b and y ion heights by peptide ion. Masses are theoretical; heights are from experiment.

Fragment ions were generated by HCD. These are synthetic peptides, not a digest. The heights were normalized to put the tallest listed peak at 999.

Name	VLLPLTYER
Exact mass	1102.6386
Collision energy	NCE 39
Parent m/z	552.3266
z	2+
m/z	abundance	assignment
175.119	150	y1
213.160	569	b2
304.162	20	y2
389.708	120	y6 2+
467.225	50	y3
568.273	290	y4
681.357	240	y5
778.409	999	y6
891.493	200	y7
1004.578	40	y8

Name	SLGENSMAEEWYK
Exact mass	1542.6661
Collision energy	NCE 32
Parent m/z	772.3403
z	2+
m/z	abundance	assignment
147.113	360	y1
201.123	999	b2
258.145	599	b3
310.176	679	y2
387.187	140	b4
496.255	709	y3
522.229	20	y8 2+
579.250	10	y9 2+
588.262	40	b6
625.298	519	y4
728.824	20	y12 2+
754.341	500	y5
825.378	949	y6
919.383	10	b9
956.418	569	y7
1043.450	569	y8
1157.493	569	y9
1286.536	110	y10
1343.557	819	y11

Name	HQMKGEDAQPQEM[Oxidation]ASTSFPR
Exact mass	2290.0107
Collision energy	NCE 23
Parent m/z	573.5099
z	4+
m/z	abundance	assignment
175.119	20	y1
266.125	10	b2
272.172	120	y2
304.164	70	y5 2+
347.680	60	y6 2+
374.838	10	b10 3+
397.165	10	b3
417.524	120	b11 3+
419.240	150	y3
449.198	50	b8 2+
456.716	120	y8 2+
460.538	410	b12 3+
506.272	420	y4
509.550	999	b13 3+
513.227	819	b9 2+
521.237	80	y9 2+
533.229	220	b14 3+
561.753	90	b10 2+
562.240	220	b15 3+
607.320	589	y5
625.783	589	b11 2+
633.793	80	y11 2+
690.304	609	b12 2+
694.352	689	y6
711.324	20	b6
763.822	360	b13 2+
765.389	480	y7
799.340	240	b14 2+
842.856	40	b15 2+
912.424	120	y8
1025.447	90	b9
1041.467	120	y9

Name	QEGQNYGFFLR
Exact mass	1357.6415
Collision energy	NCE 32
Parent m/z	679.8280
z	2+
m/z	abundance	assignment
175.119	360	y1
258.108	170	b2
288.203	200	y2
315.130	280	b3
435.271	360	y3
443.188	30	b4
582.340	210	y4
639.361	999	y5
802.425	579	y6
916.468	609	y7
1044.526	100	y8
1101.548	659	y9
1230.590	120	y10

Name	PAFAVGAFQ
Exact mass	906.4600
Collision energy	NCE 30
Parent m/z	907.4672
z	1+
m/z	abundance	assignment
147.076	100	y1
169.097	230	b2
294.145	180	y2
316.166	549	b3
365.182	30	y3
387.203	999	b4
422.203	30	y4
486.271	270	b5
521.272	100	y5
543.293	190	b6
592.309	30	y6
614.330	270	b7
739.377	20	y7
761.398	60	b8

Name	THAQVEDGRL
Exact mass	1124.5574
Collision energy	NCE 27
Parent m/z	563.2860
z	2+
m/z	abundance	assignment
239.114	949	b2
310.151	300	b3
345.224	270	y3
438.210	130	b4
460.251	60	y4
497.739	70	b9 2+
512.762	420	y9 2+
537.278	170	b5
589.294	180	y5
666.321	30	b6
688.362	190	y6
781.348	130	b7
816.421	300	y7
887.458	999	y8

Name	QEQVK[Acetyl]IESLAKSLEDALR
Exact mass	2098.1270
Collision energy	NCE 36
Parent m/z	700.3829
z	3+
m/z	abundance	assignment
175.119	190	y1
258.108	190	b2
288.203	30	y2
359.240	420	y3
386.167	90	b3
466.264	120	y8 2+
474.267	170	y4
485.235	60	b4
501.783	60	y9 2+
558.325	40	y10 2+
601.841	160	y11 2+
603.310	220	y5
655.341	30	b5
666.362	220	y12 2+
716.394	280	y6
722.904	230	y13 2+
768.425	20	b6
803.426	999	y7
807.957	200	y14 2+
857.491	50	y15 2+
921.520	20	y16 2+
931.521	460	y8
1002.558	480	y9
1115.642	110	y10
1202.674	190	y11
1331.717	200	y12
1444.801	80	y13
1614.906	20	y14